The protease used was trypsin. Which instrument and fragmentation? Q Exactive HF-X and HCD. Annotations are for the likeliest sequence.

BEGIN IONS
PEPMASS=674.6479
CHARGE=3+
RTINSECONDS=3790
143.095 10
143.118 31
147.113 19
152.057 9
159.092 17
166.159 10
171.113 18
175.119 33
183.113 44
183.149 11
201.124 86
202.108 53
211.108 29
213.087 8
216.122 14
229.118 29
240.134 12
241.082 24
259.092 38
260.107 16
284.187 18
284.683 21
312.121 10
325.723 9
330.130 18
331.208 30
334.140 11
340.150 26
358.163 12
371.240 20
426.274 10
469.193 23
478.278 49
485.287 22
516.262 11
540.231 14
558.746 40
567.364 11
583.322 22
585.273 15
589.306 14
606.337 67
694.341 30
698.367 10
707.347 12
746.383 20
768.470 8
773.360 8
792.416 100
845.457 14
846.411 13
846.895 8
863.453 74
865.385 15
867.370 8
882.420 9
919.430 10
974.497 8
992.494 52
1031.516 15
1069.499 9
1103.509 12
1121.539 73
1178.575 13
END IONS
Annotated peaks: y6 (694.34), y1 (147.11), b2 (260.11), y15^2+ (846.41)
Sequence: VC(cam)AFVDAEHALDPSYAEK (prob. 60%)
Probably mixed in: EVEEAWQFGVR, 2+, precursor 675.33. Ions: y1 (175.12), b2 (229.12), y3 (331.21), b3 (358.16), y4 (478.28), y5 (606.34), y6 (792.42), y7 (863.45), y8 (992.49), y9 (1121.54)